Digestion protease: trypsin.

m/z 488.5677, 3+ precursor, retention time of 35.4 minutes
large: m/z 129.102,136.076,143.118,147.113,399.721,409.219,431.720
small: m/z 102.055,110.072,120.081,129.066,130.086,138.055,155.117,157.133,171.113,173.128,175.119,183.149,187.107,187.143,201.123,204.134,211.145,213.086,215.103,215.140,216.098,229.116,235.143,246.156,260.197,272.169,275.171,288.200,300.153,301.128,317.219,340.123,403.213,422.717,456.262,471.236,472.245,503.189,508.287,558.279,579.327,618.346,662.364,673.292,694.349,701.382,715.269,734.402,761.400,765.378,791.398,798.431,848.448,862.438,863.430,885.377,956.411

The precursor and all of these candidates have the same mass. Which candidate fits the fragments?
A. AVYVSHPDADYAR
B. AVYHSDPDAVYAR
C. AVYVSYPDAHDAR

Choose B, AVYHSDPDAVYAR. Number of matched b and y ions: 4 for A, 12 for B and 3 for C.

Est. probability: 99%
Marked peaks: y1 = 175.119; y2 = 246.156; y3 = 409.219; y4 = 508.287; y5 = 579.327; y6 = 694.349; y7 = 791.398; b2 = 171.113; b4 = 471.236; b6 = 673.292; b8 = 885.377; b9 = 956.411; a2 = 143.118; int HSD = 340.123; int YHSD = 503.189; immonium H = 110.072; immonium Y = 136.076